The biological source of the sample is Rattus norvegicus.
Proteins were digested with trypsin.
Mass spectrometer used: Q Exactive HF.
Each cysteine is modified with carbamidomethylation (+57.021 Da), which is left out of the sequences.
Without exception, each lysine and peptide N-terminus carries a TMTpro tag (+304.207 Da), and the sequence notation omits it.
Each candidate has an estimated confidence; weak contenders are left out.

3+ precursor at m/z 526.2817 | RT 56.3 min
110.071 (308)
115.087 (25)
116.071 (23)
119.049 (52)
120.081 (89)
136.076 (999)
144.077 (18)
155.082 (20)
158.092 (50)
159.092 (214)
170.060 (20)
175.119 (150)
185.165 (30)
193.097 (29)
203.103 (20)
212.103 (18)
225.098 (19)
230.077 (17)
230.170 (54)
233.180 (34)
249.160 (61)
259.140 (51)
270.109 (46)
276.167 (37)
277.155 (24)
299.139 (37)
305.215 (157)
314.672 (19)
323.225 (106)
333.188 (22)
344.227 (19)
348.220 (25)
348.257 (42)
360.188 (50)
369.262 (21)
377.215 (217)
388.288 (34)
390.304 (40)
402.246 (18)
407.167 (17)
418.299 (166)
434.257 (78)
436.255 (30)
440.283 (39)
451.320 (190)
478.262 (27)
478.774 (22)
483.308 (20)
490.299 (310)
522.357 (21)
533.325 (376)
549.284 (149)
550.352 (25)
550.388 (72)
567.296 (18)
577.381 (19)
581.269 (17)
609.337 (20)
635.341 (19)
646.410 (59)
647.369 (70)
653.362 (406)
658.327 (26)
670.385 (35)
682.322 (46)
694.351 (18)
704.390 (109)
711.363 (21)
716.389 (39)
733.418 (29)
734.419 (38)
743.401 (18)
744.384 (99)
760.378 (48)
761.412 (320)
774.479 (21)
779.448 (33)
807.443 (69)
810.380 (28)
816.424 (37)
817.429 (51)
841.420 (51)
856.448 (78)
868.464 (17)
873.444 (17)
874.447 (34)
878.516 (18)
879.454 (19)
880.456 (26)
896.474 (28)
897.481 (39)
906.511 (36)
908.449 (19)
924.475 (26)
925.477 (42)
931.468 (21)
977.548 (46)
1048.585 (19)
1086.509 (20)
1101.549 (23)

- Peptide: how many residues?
  11 amino acid residues.

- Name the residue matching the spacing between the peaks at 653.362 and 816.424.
  Gap of 163.062 observed, consistent with residue mass 163.063 for tyrosine (Y).

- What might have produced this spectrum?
  LDNGGYYITTR (confidence 99%)

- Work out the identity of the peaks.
  m/z 136.08: immonium Y
m/z 158.09: y1-NH3+
m/z 175.12: y1+
m/z 203.10: int(TT)
m/z 230.08: int(DN)
m/z 249.16: int(YI-CO)
m/z 259.14: y2-NH3+
m/z 276.17: y2+
m/z 277.16: int(YI)
m/z 305.22: cleaved tag
m/z 360.19: y3-NH3+
m/z 377.22: y3+
m/z 390.30: a1+
m/z 418.30: b1+
m/z 490.30: y4+
m/z 533.33: b2+
m/z 647.37: b3+
m/z 653.36: y5+
m/z 704.39: b4+
m/z 733.42: a5+
m/z 743.40: b5-H2O+
m/z 744.38: b5-NH3+
m/z 761.41: b5+
m/z 816.42: y6+
m/z 873.44: y7+
m/z 896.47: a6+
m/z 924.48: b6+

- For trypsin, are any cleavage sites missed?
  The peptide contains none.

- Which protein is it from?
  Tyrosine-protein kinase Yes (Yes1, F1LM93), residues 215 to 225 (not unique: other genes encoding it, 1).

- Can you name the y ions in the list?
  y1, y2, y3, y4, y5, y6 and y7.